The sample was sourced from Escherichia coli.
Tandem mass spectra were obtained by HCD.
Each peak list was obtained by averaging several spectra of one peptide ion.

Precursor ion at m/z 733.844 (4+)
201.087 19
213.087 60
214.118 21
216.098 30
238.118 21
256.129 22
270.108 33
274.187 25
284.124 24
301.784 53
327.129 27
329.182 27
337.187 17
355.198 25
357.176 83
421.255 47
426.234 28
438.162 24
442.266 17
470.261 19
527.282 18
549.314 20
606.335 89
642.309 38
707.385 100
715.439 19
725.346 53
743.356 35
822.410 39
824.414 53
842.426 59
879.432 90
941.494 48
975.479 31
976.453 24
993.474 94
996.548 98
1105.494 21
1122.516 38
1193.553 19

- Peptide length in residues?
  30 amino acid residues.

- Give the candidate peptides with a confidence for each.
  PGTVATDTVVNTGAEGGPDAENGDTGQFVR, probability 99%

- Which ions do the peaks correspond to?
  707.39,y6
993.47,y9
879.43,y8
606.34,y5
213.09,PD internal
842.43,b9
725.35,b8-H2O
824.41,b9-H2O
941.49,b10
421.26,y3
822.41,y7
1122.52,y10
642.31,b7
743.36,b8
270.11,GPD internal
216.10,NT internal
426.23,b5
327.13,GGPD internal
329.18,GTVA internal
355.20,b4
274.19,y2
976.45,y9-NH3
284.12,PDA internal
256.13,b3
238.12,b3-H2O
214.12,VN internal
1105.49,y10-NH3
549.31,y4
201.09,AE internal
1193.55,y11
527.28,b6
337.19,b4-H2O

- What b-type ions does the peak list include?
  b3, b4, b5, b6, b7, b8, b9 and b10.

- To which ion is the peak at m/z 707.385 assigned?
  That peak, m/z 707.385, is y6: the last 6 residues (TGQFVR), charge 1+.

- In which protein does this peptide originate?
  Antigen 43 (flu, P39180), residues 179 to 208.

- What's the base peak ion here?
  At m/z 707.385: y6, corresponding to the last 6 residues (TGQFVR), charge 1+.